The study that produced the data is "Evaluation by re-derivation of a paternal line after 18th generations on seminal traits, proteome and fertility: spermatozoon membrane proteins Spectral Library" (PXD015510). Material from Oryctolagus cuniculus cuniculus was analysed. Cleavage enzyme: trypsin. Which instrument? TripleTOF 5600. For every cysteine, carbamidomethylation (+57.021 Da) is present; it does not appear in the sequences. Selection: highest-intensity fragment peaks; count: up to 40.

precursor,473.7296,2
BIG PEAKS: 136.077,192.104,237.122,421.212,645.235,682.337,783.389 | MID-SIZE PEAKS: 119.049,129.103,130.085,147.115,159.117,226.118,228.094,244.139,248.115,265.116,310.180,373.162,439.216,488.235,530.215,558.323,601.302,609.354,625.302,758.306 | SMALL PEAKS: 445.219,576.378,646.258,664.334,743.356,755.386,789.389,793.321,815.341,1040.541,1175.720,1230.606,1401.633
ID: YTGSVEYK 99%
Modified residues: none
Formula: C43H63N9O15
Backbone bonds with an ion: 5 of 7
From protein: Glyceraldehyde-3-phosphate dehydrogenase, testis-specific (GAPDHS, A0A5F9C381)
Protein positions: 167-174
Species: Oryctolagus cuniculus
Order not shown by the fragments: G3-V5
Fragment matches:
m/z 136.077: imm. Y
m/z 682.337: y6
m/z 783.389: y7
m/z 421.212: y3-H2O
m/z 237.122: a2
m/z 129.103: y1-H2O
m/z 310.180: y2
m/z 147.115: y1
m/z 439.216: y3
m/z 265.116: b2
m/z 130.085: y1-NH3
m/z 664.334: y6-H2O